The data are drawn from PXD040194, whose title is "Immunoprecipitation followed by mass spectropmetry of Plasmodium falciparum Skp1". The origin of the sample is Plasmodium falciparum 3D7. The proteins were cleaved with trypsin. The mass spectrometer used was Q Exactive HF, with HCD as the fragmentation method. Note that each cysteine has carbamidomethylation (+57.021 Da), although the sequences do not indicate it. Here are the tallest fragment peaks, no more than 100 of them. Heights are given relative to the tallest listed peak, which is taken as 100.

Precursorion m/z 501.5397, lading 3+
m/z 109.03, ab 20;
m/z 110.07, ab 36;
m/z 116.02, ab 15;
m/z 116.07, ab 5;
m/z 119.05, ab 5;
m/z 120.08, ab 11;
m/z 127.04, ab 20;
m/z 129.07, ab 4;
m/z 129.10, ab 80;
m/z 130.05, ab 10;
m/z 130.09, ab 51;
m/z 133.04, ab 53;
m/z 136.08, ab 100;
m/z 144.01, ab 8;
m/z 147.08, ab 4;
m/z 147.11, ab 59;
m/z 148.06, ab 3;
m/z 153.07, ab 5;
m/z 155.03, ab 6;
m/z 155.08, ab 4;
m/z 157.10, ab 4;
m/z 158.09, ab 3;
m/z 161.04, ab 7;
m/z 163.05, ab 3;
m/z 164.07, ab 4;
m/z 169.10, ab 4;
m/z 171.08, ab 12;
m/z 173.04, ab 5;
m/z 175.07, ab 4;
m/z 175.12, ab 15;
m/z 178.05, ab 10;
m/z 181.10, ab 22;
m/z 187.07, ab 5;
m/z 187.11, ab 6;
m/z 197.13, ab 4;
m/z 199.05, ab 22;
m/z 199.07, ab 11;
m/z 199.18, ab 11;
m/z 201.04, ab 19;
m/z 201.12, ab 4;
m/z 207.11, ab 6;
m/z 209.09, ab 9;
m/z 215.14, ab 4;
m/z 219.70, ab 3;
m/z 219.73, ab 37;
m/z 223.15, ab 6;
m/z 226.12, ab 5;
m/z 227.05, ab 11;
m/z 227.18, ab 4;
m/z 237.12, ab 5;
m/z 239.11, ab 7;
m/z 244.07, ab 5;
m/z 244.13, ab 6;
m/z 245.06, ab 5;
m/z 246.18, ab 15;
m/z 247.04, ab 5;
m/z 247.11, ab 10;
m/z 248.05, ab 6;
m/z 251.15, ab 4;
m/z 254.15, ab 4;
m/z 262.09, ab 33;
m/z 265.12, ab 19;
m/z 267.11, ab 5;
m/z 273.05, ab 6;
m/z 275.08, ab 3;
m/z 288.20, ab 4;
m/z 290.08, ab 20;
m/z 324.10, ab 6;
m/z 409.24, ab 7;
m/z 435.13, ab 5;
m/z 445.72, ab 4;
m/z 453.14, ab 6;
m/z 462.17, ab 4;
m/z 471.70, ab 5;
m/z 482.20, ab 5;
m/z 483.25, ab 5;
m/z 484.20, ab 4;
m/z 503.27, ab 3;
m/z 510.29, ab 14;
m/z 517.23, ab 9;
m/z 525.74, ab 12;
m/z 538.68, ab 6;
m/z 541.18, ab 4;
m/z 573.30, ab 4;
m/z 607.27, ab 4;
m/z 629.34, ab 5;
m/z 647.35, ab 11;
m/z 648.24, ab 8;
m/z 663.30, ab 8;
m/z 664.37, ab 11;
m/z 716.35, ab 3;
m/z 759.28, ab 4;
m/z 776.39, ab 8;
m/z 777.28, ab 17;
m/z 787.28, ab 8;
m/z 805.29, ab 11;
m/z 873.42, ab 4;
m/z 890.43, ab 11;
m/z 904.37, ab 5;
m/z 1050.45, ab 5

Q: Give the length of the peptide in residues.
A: Number of residues: 11.

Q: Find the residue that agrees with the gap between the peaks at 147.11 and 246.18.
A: The spacing of 99.07 matches valine (V), whose residue mass is 99.07.

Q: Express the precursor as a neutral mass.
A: 1501.597 Da = 3 × (m/z − 1.00728).

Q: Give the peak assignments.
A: 147.11 is y1, 246.18 is y2, 409.24 is y3, 510.29 is y4, 647.35 is y5, 776.39 is y6, 890.43 is y7, 445.72 is y7 2+, 1050.45 is y8, 525.74 is y8 2+, 607.27 is y9 2+, 290.08 is b2, 453.14 is b3, 129.10 is y1-H2O, 130.09 is y1-NH3, 629.34 is y5-H2O, 873.42 is y7-NH3, 517.23 is y8-NH3 2+, 435.13 is b3-H2O, 538.68 is b8-H2O 2+, 133.04 is a1, 262.09 is a2, 237.12 is int(TY-CO), 239.11 is int(HT), 247.11 is int(TY-H2O), 265.12 is int(TY), 275.08 is int(CN), 324.10 is int(YC), 482.20 is int(NEHT), 541.18 is int(CNEH), 110.07 is imm H, 136.08 is imm Y

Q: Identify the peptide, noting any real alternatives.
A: CEYCNEHTYVK [high, 99%]

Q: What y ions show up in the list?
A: y1, y2, y3, y4, y5, y6, y7, y8 and y9.

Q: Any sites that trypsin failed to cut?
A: No missed sites.

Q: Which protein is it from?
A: Merozoite surface protein 9 (MSP9, Q8I5D2), residues 49 to 59.

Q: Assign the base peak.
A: The identity of the m/z 136.08 peak is imm Y: the immonium ion of tyrosine.